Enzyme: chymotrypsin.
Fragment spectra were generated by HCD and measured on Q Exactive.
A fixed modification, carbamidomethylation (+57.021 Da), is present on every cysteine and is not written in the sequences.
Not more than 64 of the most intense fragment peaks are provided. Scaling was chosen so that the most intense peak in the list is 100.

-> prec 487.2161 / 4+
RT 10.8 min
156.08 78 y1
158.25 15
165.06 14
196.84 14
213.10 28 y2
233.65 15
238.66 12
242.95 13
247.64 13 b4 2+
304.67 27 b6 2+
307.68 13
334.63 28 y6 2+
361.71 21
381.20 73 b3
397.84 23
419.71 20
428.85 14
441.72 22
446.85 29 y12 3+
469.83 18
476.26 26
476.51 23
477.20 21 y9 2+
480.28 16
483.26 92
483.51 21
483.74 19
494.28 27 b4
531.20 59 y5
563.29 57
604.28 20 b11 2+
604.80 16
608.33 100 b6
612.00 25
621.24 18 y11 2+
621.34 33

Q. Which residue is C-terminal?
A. Histidine, written H.

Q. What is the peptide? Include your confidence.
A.
1. SRHLGGPCQVDAHCSAGH (prob. 0.99)